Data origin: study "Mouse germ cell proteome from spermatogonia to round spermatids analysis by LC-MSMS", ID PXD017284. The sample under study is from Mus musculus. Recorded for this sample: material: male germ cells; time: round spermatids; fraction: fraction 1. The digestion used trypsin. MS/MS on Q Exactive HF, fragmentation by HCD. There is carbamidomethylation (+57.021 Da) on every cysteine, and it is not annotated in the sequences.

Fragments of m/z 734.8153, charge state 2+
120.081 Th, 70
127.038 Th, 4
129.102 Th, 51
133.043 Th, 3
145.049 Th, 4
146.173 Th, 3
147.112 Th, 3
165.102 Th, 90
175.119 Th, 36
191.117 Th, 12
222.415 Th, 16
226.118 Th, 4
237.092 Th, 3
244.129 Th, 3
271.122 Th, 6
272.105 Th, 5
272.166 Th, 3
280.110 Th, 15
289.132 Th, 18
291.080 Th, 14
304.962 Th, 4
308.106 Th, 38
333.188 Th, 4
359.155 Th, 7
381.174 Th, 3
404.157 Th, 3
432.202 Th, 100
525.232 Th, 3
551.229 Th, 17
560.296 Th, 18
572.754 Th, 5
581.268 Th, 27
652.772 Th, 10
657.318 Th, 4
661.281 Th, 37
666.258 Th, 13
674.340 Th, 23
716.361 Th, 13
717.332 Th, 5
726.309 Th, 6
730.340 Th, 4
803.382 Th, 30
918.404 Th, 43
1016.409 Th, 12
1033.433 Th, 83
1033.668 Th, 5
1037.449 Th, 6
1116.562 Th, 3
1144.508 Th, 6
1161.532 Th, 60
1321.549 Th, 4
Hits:
#1 FCKDDENKPCR (99%)
Modified residues: only the fixed ones
Elemental formula: C59H93N19O21S2
Monoisotopic mass: 1467.6235 Da
Mass error: -5.1 ppm
Share of listed intensity explained: 72%
Cleavages seen: 9 of 10
From protein: E3 ubiquitin-protein ligase UHRF1 (Uhrf1, Q8VDF2)
Residues: 309-319
Species: Mus musculus
Annotation:
m/z 120.081: immonium F
m/z 133.043: immonium C(cam)
m/z 175.119: y(1)
m/z 244.129: KD internal
m/z 280.110: a(2)
m/z 289.132: CK internal
m/z 308.106: b(2)
m/z 359.155: KDD internal
m/z 404.157: CKD internal
m/z 432.202: y(3)
m/z 551.229: b(4)
m/z 560.296: y(4)
m/z 572.754: y(9)-NH3++
m/z 581.268: y(9)++
m/z 652.772: y(10)-NH3++
m/z 657.318: y(5)-NH3
m/z 661.281: y(10)++
m/z 666.258: b(5)
m/z 674.340: y(5)
m/z 726.309: prec-NH3++
m/z 803.382: y(6)
m/z 918.404: y(7)
m/z 1016.409: y(8)-NH3
m/z 1033.433: y(8)
m/z 1144.508: y(9)-NH3
m/z 1161.532: y(9)
m/z 1321.549: y(10)